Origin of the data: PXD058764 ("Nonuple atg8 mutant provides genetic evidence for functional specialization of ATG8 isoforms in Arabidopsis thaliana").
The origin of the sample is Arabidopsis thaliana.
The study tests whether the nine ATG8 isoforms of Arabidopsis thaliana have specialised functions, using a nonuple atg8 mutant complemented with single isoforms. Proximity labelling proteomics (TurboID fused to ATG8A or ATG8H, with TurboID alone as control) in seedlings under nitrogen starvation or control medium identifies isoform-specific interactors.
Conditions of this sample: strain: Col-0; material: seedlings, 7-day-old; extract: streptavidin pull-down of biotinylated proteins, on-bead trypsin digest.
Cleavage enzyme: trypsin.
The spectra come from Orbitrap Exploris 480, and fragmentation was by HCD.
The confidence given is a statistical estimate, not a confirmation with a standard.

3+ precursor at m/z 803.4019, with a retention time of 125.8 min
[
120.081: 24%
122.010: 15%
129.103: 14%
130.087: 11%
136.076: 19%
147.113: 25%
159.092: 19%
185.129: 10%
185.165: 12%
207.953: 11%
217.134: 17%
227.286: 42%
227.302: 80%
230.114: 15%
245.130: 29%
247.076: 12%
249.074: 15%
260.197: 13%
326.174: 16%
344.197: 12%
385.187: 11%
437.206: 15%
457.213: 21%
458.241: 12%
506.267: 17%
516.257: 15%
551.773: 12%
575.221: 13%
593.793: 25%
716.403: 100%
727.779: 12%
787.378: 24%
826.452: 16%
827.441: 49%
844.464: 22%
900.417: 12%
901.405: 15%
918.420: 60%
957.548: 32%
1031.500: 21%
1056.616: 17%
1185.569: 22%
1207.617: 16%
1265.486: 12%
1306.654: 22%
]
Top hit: PFVNGGASGMLATC[Methylthio]VIQPIDMIK 99%
Mods: methylthio (MMTS) blocking on C14
Chemical formula: C105H174N26O30S4
Share of listed intensity explained: 64%
Cleavages seen: 14 of 22
Neutral mass: 2407.184 Da
Order not shown by the fragments: P1-F2, G5-G9, T13-C14, P18-I19, D20-M21
Peaks accounted for: 147.113 = y1 +K, 260.197 = y2 +I, 506.267 = y4 +DM, 716.403 = y6 +PI, 844.464 = y7 +Q, 957.548 = y8 +I, 1056.616 = y9 +V, 1306.654 = y11 +TC[Methylthio], 245.130 = b2 +PF, 344.197 = b3 +V, 458.241 = b4 +N, 787.378 = b9, 918.420 = b10 +M, 1031.500 = b11 +L, 129.103 = y1-H2O, 130.087 = y1-NH3, 826.452 = y7-H2O, 827.441 = y7-NH3, 900.417 = b10-H2O, 1185.569 = b13-H2O, 217.134 = a2, 185.129 = int(LA), 247.076 = int(DM), 249.074 = int(C[Methylthio]V), 326.174 = int(PID), 457.213 = int(PIDM), 120.081 = imm. F